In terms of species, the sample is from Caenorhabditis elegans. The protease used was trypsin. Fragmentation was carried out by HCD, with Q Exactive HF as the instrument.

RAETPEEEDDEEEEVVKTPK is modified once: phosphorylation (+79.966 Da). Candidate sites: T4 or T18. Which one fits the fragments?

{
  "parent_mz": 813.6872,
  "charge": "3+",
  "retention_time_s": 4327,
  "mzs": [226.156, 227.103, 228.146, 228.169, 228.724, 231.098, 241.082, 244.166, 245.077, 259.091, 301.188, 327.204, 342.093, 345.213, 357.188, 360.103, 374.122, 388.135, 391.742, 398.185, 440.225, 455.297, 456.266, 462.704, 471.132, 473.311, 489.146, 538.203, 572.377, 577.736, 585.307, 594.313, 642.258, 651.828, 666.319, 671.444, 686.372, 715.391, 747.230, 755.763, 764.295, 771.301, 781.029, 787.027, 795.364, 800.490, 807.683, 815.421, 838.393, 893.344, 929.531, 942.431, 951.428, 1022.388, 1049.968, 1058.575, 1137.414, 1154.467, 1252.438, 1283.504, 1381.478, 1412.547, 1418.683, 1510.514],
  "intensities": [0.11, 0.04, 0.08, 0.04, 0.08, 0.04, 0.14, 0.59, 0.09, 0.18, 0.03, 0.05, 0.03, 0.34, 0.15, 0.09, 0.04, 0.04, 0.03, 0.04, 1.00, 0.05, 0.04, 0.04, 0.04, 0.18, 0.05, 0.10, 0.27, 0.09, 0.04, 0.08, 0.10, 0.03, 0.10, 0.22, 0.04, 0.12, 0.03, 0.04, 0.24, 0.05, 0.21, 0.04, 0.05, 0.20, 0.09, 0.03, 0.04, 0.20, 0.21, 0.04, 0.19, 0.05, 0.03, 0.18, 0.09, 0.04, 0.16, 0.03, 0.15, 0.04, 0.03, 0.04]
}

The modification is placed on T4, which gives RAET[+79.9663]PEEEDDEEEEVVKTPK. It is T4, and not T18, that fits y3 at 345.213, y5 at 572.377 and b6 at 764.295.

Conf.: 99%
Explained peaks:
440.225: b4-H3PO4
244.166: y2
345.213: y3
572.377: y5
764.295: b6
671.444: y6
781.029: p-H3PO4^3
929.531: y8
893.344: b7
800.490: y7
951.428: y16^2
1058.575: y9
473.311: y4
259.091: internal EE
1252.438: b10
1381.478: b11
357.188: b3
241.082: internal EE-H2O
226.156: y2-H2O
642.258: b11-H3PO4^2
538.203: b4
666.319: b6-H3PO4
1137.414: b9
245.077: internal ED
807.683: p-H2O^3
577.736: b10-H3PO4^2
360.103: internal EDD
228.146: b2
594.313: y10^2
327.204: y3-H2O
489.146: internal EEDD
455.297: y4-H2O
1022.388: b8
795.364: b7-H3PO4
771.301: b13-H3PO4^2
388.135: internal EEE
1154.467: b10-H3PO4
462.704: b8-H3PO4^2
1412.547: b12-H3PO4
942.431: y16-H2O^2
1510.514: b12
398.185: b7-H3PO4^2
228.169: internal VK
227.103: internal PE
456.266: y8-H2O^2
374.122: internal EED
755.763: b12^2
231.098: internal EE-CO
585.307: y10-H2O^2
342.093: internal EDD-H2O
651.828: y11^2
1283.504: b11-H3PO4
391.742: y7-H2O^2